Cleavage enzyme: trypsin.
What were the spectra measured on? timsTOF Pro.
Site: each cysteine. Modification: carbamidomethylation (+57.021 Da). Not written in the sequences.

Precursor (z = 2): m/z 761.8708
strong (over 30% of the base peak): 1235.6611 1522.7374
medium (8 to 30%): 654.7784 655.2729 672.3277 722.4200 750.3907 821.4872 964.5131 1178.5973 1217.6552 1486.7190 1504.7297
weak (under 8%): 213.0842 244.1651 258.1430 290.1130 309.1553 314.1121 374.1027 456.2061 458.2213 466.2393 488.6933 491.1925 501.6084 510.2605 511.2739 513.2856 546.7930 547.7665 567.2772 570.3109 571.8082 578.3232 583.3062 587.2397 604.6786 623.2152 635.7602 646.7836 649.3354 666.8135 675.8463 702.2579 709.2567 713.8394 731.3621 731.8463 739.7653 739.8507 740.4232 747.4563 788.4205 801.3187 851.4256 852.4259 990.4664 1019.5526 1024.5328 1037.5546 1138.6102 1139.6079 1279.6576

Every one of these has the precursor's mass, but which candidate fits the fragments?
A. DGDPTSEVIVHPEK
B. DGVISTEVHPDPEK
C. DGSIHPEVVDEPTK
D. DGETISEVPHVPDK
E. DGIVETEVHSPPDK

A, that is, DGDPTSEVIVHPEK. Series b and y, matched ions: 9 for A, 1 for B, 1 for C, 1 for D and 1 for E.

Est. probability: 99%
Annotation: 510.26 y4, 722.42 y6, 821.49 y7, 1037.55 y9, 1138.61 y10, 1235.66 y11, 675.85 y12++, 702.26 b7, 801.32 b8, 258.14 y2-H2O, 1019.55 y9-H2O, 1217.66 y11-H2O, 1522.74 precursor, 1139.61 y10 isotope